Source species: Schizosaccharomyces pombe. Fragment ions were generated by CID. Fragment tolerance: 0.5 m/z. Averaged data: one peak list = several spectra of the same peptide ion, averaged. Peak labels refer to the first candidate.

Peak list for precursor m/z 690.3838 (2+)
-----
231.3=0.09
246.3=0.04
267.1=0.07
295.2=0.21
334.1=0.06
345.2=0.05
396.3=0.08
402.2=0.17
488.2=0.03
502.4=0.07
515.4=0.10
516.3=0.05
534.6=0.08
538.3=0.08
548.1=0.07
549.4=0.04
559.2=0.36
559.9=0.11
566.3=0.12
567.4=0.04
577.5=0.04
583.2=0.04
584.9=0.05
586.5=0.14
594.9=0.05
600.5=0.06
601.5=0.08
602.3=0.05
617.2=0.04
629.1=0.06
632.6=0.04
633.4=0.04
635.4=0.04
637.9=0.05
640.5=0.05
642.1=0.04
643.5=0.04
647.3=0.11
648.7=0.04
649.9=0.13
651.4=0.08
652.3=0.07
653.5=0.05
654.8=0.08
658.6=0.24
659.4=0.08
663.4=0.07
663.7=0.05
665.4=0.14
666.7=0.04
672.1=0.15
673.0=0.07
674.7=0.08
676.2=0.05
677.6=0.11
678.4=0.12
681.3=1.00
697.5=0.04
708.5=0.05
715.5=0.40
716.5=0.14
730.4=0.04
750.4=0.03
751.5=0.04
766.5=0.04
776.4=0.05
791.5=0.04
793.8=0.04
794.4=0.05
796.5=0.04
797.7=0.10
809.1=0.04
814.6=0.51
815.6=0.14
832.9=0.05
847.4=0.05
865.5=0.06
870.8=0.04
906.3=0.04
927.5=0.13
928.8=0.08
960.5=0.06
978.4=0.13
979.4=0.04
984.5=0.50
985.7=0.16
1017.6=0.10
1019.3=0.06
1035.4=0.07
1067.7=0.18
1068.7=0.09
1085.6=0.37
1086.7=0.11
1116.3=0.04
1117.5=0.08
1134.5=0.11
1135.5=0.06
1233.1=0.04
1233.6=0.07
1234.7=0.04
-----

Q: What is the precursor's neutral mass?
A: Computed: 1378.753 Da. Method: (m/z − 1.00728) × 2.

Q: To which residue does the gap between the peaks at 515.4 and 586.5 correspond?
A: They sit 71.1 apart, and that matches alanine (A) (residue mass 71.0).

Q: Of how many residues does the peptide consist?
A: 13 residues long.

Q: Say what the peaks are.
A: 246.3 is y2+ +VK | 345.2 is y3+ +V | 402.2 is y4+ +G | 515.4 is y5+ +I | 586.5 is y6+ +A | 715.5 is y7+ +E | 814.6 is y8+ +V | 927.5 is y9+ +L | 984.5 is y10+ +G | 1085.6 is y11+ +T | 295.2 is b2+ +M[Oxidation]F | 396.3 is b3+ +T | 566.3 is b5+ +GL | 665.4 is b6+ +V | 794.4 is b7+ +E | 865.5 is b8+ +A | 978.4 is b9+ +I | 1035.4 is b10+ +G | 1134.5 is b11+ +V | 1233.6 is b12+ +V | 697.5 is y7-H2O+ | 796.5 is y8-H2O+ | 1067.7 is y11-H2O+ | 548.1 is b5-H2O+ | 647.3 is b6-H2O+ | 776.4 is b7-H2O+ | 847.4 is b8-H2O+ | 960.5 is b9-H2O+ | 1017.6 is b10-H2O+ | 267.1 is a2+ | 538.3 is a5+ | 681.3 is prec-H2O++ | 567.4 is b5+ isotope | 716.5 is y7+ isotope | 815.6 is y8+ isotope | 979.4 is b9+ isotope | 1068.7 is y11-H2O+ isotope | 1086.7 is y11+ isotope | 1135.5 is b11+ isotope | 1234.7 is b12+ isotope

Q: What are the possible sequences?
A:
* M[Oxidation]FTGLVEAIGVVK 99%

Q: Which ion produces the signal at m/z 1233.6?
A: The signal at m/z 1233.6 corresponds to b12+, namely the first 12 residues (MFTGLVEAIGVV), charge 1+.

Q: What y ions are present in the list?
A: y2, y3, y4, y5, y6, y7, y8, y9, y10 and y11.